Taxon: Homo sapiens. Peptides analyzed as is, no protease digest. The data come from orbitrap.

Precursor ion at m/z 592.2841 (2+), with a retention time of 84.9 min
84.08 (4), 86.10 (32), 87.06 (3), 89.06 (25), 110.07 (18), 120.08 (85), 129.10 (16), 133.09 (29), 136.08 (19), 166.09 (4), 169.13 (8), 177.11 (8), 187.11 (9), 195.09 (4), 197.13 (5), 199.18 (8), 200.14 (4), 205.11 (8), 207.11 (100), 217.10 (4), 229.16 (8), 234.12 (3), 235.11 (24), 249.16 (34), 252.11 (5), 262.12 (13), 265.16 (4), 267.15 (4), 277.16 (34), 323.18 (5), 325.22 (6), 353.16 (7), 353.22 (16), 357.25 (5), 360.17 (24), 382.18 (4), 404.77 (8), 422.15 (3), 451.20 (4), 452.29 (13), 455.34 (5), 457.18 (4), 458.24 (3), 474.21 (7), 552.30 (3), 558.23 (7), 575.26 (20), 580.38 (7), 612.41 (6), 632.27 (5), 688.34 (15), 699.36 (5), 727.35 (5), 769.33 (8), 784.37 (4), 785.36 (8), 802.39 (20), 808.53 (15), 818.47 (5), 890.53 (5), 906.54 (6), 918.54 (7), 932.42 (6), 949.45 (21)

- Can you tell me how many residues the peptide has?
  It contains 10 residues.

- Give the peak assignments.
  166.09 = y1 +F, 360.17 = y3 +HG, 474.21 = y4 +N, 575.26 = y5 +T, 688.34 = y6 +I, 802.39 = y7 +N, 949.45 = y8 +F, 235.11 = b2 +SF, 382.18 = b3 +F, 457.18 = y4-NH3, 558.23 = y5-NH3, 784.37 = y7-H2O, 785.36 = y7-NH3, 932.42 = y8-NH3, 217.10 = b2-H2O, 207.11 = a2, 195.09 = int. HG, 234.12 = int. FN-CO, 252.11 = int. NH, 262.12 = int. FN, 353.16 = int. TNH, 86.10 = imm L/I, 87.06 = imm N, 110.07 = imm H, 120.08 = imm F

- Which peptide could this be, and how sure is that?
  1) SFFNITNHGF (confidence 99%)

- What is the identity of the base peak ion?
  m/z 207.11 is a2: the first 2 residues (SF), charge 1+, minus CO.

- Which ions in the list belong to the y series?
  y1, y3, y4, y5, y6, y7 and y8.

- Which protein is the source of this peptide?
  Tripartite motif-containing protein 5 (TRIM5, Q9C035), residues 450 to 459.

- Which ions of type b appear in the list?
  b2 and b3.